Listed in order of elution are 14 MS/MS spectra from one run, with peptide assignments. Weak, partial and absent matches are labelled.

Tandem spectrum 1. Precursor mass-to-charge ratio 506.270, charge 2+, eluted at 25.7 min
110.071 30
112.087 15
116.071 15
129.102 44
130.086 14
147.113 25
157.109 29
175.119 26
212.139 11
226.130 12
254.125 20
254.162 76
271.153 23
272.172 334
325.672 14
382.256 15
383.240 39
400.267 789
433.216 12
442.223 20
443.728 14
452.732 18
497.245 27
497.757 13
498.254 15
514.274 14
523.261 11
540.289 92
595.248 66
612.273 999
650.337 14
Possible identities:
1) RNPEDPRK - 75%
Measured neutral mass: 1010.525 Da
Peak labels:
110.071 30 none
112.087 15 immonium R-NH3
116.071 15 none
129.102 44 y1-H2O
130.086 14 y1-NH3
147.113 25 y1
157.109 29 none
175.119 26 none
212.139 11 none
226.130 12 none
254.125 20 b2-NH3
254.162 76 int PR
271.153 23 b2
272.172 334 none
325.672 14 none
382.256 15 y3-H2O
383.240 39 y3-NH3
400.267 789 y3
433.216 12 b7(2+)
442.223 20 none
443.728 14 none
452.732 18 none
497.245 27 b4
497.757 13 p-NH3(2+)
498.254 15 p-NH3(2+) 13C
514.274 14 none
523.261 11 none
540.289 92 none
595.248 66 b5-NH3
612.273 999 b5
650.337 14 none

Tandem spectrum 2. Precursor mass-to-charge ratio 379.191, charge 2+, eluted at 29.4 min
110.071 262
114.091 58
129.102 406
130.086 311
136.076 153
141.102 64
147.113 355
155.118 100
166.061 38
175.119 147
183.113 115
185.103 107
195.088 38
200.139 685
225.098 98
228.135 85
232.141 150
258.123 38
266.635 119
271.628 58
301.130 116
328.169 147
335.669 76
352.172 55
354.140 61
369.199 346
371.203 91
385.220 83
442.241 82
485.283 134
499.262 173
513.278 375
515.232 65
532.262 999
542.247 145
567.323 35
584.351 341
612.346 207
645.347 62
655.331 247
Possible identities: not identified
Measured neutral mass: 756.367 Da

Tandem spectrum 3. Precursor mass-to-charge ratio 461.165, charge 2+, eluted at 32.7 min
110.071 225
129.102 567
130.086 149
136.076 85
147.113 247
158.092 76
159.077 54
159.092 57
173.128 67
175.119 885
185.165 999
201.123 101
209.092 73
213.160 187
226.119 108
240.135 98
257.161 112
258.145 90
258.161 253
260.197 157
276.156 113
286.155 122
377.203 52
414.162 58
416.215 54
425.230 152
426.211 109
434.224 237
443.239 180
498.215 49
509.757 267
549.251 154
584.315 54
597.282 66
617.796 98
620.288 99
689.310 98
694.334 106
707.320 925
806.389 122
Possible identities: unidentified
Measured neutral mass: 920.315 Da

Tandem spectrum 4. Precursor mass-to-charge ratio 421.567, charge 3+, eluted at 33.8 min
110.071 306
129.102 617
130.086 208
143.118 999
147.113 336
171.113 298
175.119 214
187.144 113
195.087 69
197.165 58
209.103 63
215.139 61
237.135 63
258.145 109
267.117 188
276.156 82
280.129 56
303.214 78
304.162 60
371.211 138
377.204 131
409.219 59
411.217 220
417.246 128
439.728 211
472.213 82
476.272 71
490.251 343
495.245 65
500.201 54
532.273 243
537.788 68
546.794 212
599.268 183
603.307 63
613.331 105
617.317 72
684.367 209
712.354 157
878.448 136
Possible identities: not identified
Measured neutral mass: 1261.679 Da

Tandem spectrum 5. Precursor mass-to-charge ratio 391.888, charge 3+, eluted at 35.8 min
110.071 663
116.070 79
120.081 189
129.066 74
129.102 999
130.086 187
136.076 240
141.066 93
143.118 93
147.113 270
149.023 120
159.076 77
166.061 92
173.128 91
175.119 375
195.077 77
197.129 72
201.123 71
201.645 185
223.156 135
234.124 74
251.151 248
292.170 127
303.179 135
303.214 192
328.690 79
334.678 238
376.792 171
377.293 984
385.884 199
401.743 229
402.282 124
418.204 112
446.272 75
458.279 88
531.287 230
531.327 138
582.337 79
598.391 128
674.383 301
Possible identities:
1) EEIKSLLGER - 65%
Measured neutral mass: 1172.642 Da
Peak labels:
110.071 663 none
116.070 79 none
120.081 189 none
129.066 74 none
129.102 999 none
130.086 187 none
136.076 240 none
141.066 93 none
143.118 93 none
147.113 270 none
149.023 120 none
159.076 77 none
166.061 92 none
173.128 91 none
175.119 375 y1
195.077 77 none
197.129 72 none
201.123 71 none
201.645 185 none
223.156 135 none
234.124 74 none
251.151 248 none
292.170 127 none
303.179 135 none
303.214 192 none
328.690 79 y6-H2O(2+)
334.678 238 none
376.792 171 none
377.293 984 none
385.884 199 p-H2O(3+)
401.743 229 y7(2+)
402.282 124 none
418.204 112 none
446.272 75 none
458.279 88 y8(2+)
531.287 230 none
531.327 138 none
582.337 79 none
598.391 128 none
674.383 301 y6

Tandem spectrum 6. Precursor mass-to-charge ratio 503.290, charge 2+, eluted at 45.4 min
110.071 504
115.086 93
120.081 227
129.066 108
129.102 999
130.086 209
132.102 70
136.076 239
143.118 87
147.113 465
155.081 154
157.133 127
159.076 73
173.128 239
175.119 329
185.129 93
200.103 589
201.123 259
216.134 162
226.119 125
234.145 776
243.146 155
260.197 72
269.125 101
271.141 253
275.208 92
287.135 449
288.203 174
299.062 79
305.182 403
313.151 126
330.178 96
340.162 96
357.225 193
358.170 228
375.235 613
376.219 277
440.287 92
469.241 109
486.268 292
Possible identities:
1) QAVFDGLKK - 40%
Measured neutral mass: 1004.565 Da
Peak labels:
110.071 504 none
115.086 93 none
120.081 227 immonium F
129.066 108 none
129.102 999 y1-H2O
130.086 209 y1-NH3
132.102 70 none
136.076 239 none
143.118 87 none
147.113 465 y1
155.081 154 none
157.133 127 none
159.076 73 none
173.128 239 none
175.119 329 none
185.129 93 none
200.103 589 b2
201.123 259 none
216.134 162 none
226.119 125 none
234.145 776 none
243.146 155 none
260.197 72 none
269.125 101 none
271.141 253 none
275.208 92 y2
287.135 449 none
288.203 174 none
299.062 79 none
305.182 403 none
313.151 126 none
330.178 96 none
340.162 96 none
357.225 193 none
358.170 228 none
375.235 613 none
376.219 277 none
440.287 92 none
469.241 109 none
486.268 292 none

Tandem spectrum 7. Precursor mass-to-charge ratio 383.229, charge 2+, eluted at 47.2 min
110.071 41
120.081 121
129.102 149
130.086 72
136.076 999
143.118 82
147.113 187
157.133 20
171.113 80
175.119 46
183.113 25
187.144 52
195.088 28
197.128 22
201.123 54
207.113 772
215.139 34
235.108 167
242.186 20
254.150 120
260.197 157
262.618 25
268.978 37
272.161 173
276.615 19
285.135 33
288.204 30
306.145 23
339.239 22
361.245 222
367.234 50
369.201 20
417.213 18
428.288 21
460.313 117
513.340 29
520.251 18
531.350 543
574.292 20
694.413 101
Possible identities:
1) AYAVTLK - 95%
Modifications: none | Measured neutral mass: 764.443 Da
Peak labels:
110.071 41 none
120.081 121 none
129.102 149 y1-H2O
130.086 72 y1-NH3
136.076 999 immonium Y
143.118 82 int AV-CO
147.113 187 y1
157.133 20 none
171.113 80 int AV
175.119 46 none
183.113 25 int VT-H2O
187.144 52 int TL-CO
195.088 28 none
197.128 22 int TL-H2O
201.123 54 int VT
207.113 772 a2
215.139 34 int TL
235.108 167 b2
242.186 20 y2-H2O
254.150 120 int AVT-H2O
260.197 157 y2
262.618 25 none
268.978 37 none
272.161 173 int AVT
276.615 19 none
285.135 33 none
288.204 30 none
306.145 23 b3
339.239 22 none
361.245 222 y3
367.234 50 none
369.201 20 none
417.213 18 none
428.288 21 none
460.313 117 y4
513.340 29 y5-H2O
520.251 18 none
531.350 543 y5
574.292 20 none
694.413 101 y6

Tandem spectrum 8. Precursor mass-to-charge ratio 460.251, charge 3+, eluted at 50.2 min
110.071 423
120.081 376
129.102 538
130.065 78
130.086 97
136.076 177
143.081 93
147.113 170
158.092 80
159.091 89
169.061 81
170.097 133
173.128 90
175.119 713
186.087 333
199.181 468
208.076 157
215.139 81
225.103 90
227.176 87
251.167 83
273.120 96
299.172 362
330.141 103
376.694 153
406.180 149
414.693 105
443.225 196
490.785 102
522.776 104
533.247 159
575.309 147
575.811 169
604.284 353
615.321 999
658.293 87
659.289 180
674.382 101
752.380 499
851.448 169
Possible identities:
1) NTFAASLNGDLKK - 60%
Measured neutral mass: 1377.731 Da
Peak labels:
110.071 423 none
120.081 376 immonium F
129.102 538 y1-H2O
130.065 78 none
130.086 97 y1-NH3
136.076 177 none
143.081 93 none
147.113 170 y1
158.092 80 none
159.091 89 none
169.061 81 none
170.097 133 none
173.128 90 none
175.119 713 none
186.087 333 none
199.181 468 none
208.076 157 none
215.139 81 none
225.103 90 none
227.176 87 none
251.167 83 none
273.120 96 none
299.172 362 none
330.141 103 none
376.694 153 none
406.180 149 none
414.693 105 none
443.225 196 none
490.785 102 none
522.776 104 none
533.247 159 none
575.309 147 none
575.811 169 none
604.284 353 none
615.321 999 none
658.293 87 none
659.289 180 none
674.382 101 y6
752.380 499 none
851.448 169 none

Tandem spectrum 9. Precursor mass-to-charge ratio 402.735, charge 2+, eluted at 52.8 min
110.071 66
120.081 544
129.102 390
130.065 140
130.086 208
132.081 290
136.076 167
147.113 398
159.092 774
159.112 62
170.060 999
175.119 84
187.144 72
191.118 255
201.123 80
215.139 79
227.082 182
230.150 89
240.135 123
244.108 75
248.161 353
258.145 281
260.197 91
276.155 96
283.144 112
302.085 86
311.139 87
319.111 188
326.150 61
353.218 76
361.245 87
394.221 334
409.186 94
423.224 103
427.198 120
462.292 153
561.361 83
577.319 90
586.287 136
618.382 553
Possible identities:
1) WGVTITK - 98%
Modifications: none | Measured neutral mass: 803.455 Da
Peak labels:
110.071 66 none
120.081 544 none
129.102 390 y1-H2O
130.065 140 none
130.086 208 y1-NH3
132.081 290 none
136.076 167 none
147.113 398 y1
159.092 774 immonium W
159.112 62 none
170.060 999 none
175.119 84 none
187.144 72 none
191.118 255 none
201.123 80 none
215.139 79 none
227.082 182 none
230.150 89 y2-H2O
240.135 123 int GVT-H2O
244.108 75 b2
248.161 353 y2
258.145 281 int GVT
260.197 91 none
276.155 96 none
283.144 112 none
302.085 86 none
311.139 87 none
319.111 188 none
326.150 61 none
353.218 76 none
361.245 87 y3
394.221 334 p-NH3(2+)
409.186 94 none
423.224 103 none
427.198 120 none
462.292 153 y4
561.361 83 y5
577.319 90 none
586.287 136 none
618.382 553 y6

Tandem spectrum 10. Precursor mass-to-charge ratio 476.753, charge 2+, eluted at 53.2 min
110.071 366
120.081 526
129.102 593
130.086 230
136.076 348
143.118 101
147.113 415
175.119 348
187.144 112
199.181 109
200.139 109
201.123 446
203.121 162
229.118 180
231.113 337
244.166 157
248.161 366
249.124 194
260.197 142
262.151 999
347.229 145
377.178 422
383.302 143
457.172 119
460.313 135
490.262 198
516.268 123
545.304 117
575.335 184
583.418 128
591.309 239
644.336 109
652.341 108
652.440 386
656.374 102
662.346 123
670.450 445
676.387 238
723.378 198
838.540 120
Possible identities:
1) EFTDLVTK - 98%
Modifications: none | Measured neutral mass: 951.491 Da
Peak labels:
110.071 366 none
120.081 526 immonium F
129.102 593 y1-H2O
130.086 230 y1-NH3
136.076 348 none
143.118 101 none
147.113 415 y1
175.119 348 none
187.144 112 none
199.181 109 none
200.139 109 none
201.123 446 none
203.121 162 none
229.118 180 none
231.113 337 none
244.166 157 none
248.161 366 y2
249.124 194 a2
260.197 142 none
262.151 999 none
347.229 145 y3
377.178 422 none
383.302 143 none
457.172 119 none
460.313 135 y4
490.262 198 none
516.268 123 none
545.304 117 none
575.335 184 y5
583.418 128 none
591.309 239 none
644.336 109 none
652.341 108 none
652.440 386 none
656.374 102 none
662.346 123 none
670.450 445 none
676.387 238 y6
723.378 198 none
838.540 120 none

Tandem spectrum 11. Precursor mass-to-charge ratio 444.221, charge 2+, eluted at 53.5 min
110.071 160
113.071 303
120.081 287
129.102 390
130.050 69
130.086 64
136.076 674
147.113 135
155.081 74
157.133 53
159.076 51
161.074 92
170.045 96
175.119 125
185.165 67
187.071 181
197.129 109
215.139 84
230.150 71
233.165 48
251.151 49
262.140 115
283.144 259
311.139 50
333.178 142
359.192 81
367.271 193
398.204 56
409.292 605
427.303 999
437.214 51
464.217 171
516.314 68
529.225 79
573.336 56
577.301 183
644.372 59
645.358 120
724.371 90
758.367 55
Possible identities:
1) YFIMADK - 98%
Modifications: none | Measured neutral mass: 886.427 Da
Peak labels:
110.071 160 none
113.071 303 none
120.081 287 immonium F
129.102 390 y1-H2O
130.050 69 none
130.086 64 y1-NH3
136.076 674 immonium Y
147.113 135 y1
155.081 74 none
157.133 53 none
159.076 51 none
161.074 92 none
170.045 96 none
175.119 125 none
185.165 67 none
187.071 181 none
197.129 109 none
215.139 84 none
230.150 71 none
233.165 48 none
251.151 49 none
262.140 115 y2
283.144 259 a2
311.139 50 b2
333.178 142 y3
359.192 81 none
367.271 193 none
398.204 56 none
409.292 605 none
427.303 999 none
437.214 51 none
464.217 171 y4
516.314 68 none
529.225 79 none
573.336 56 none
577.301 183 y5
644.372 59 none
645.358 120 none
724.371 90 y6
758.367 55 none

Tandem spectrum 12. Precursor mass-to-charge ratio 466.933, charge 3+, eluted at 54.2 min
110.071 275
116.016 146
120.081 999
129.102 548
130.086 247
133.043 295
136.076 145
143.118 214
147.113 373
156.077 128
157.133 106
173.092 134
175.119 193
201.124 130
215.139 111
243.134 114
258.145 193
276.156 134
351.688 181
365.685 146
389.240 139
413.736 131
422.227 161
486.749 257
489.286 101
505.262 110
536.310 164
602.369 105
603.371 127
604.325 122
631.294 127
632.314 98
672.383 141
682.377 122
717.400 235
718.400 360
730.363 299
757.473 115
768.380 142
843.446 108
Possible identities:
1) IKIDPDIVEQTK - 90%
Modifications: none | Measured neutral mass: 1397.777 Da
Peak labels:
110.071 275 none
116.016 146 none
120.081 999 none
129.102 548 y1-H2O
130.086 247 y1-NH3
133.043 295 none
136.076 145 none
143.118 214 none
147.113 373 y1
156.077 128 none
157.133 106 none
173.092 134 none
175.119 193 none
201.124 130 none
215.139 111 none
243.134 114 none
258.145 193 none
276.156 134 none
351.688 181 none
365.685 146 none
389.240 139 none
413.736 131 none
422.227 161 none
486.749 257 none
489.286 101 none
505.262 110 y4
536.310 164 none
602.369 105 none
603.371 127 none
604.325 122 y5
631.294 127 none
632.314 98 none
672.383 141 none
682.377 122 b6
717.400 235 none
718.400 360 none
730.363 299 none
757.473 115 none
768.380 142 none
843.446 108 none

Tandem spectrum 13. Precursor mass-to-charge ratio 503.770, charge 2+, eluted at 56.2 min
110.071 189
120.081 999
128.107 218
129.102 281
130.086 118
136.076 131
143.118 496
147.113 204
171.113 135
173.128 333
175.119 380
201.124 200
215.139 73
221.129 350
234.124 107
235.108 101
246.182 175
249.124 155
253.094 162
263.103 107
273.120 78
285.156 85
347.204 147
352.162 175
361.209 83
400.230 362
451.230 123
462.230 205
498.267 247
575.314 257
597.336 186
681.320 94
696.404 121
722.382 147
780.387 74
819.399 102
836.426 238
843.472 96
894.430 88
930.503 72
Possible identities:
1) GINFIDTAR - 98%
Modifications: none | Measured neutral mass: 1005.525 Da
Peak labels:
110.071 189 none
120.081 999 immonium F
128.107 218 none
129.102 281 none
130.086 118 none
136.076 131 none
143.118 496 a2
147.113 204 none
171.113 135 b2
173.128 333 none
175.119 380 y1
201.124 200 none
215.139 73 none
221.129 350 none
234.124 107 none
235.108 101 none
246.182 175 none
249.124 155 none
253.094 162 none
263.103 107 none
273.120 78 none
285.156 85 b3
347.204 147 y3
352.162 175 none
361.209 83 none
400.230 362 none
451.230 123 none
462.230 205 y4
498.267 247 none
575.314 257 y5
597.336 186 none
681.320 94 none
696.404 121 none
722.382 147 y6
780.387 74 none
819.399 102 y7-NH3
836.426 238 y7
843.472 96 none
894.430 88 none
930.503 72 none

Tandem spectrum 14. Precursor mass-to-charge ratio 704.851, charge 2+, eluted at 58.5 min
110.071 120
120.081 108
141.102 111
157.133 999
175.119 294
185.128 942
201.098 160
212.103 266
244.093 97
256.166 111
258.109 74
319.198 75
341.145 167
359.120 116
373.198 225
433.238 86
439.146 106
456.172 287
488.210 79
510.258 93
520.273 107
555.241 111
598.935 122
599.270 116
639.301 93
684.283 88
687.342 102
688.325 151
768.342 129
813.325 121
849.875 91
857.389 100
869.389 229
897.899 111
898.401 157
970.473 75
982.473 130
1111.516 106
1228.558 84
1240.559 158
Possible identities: unknown
Measured neutral mass: 1407.687 Da

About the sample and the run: Enzymatic digestion was performed using trypsin. Note that the data were acquired on Orbitrap Exploris 480 with HCD fragmentation.